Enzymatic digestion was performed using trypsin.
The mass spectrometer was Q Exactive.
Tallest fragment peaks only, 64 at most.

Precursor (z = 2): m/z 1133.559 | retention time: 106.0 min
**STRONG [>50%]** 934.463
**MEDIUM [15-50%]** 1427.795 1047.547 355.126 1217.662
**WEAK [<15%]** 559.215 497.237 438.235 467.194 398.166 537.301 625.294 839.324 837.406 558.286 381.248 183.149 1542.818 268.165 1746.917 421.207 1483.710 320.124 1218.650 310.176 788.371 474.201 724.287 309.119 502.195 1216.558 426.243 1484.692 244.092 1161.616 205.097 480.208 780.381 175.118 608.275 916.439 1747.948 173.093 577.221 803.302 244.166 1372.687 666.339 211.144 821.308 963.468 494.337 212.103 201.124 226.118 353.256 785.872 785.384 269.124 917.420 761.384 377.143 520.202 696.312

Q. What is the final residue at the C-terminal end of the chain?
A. Lysine, symbol K.

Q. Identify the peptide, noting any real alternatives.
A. EAGDFGFDPLGLLPGNEVQYK
Match probability: 99%
Close rivals: none found

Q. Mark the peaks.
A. a2 173.093, int PL-CO 183.149, int FG 205.097, int PL 211.144, int NE 244.092, int PLG 268.165, int PGN 269.124, y2 310.176, int GDF 320.124, b4-H2O 355.126, int GDFG 377.143, int PLGL 381.248, int PGNE 398.166, y3-NH3 421.207, y3 438.235, int DFGF 467.194, int PLGLL 494.337, int PGNEV 497.237, b5-H2O 502.195, b5 520.202, y4 537.301, b6-H2O 559.215, b6 577.221, int PGNEVQ 625.294, y5 666.339, b7 724.287, y6 780.381, b8-H2O 821.308, y7 837.406, b8 839.324, y8-H2O 916.439, y8-NH3 917.420, y8 934.463, y9 1047.547, y11 1217.662, y13 1427.795, y14 1542.818, y16 1746.917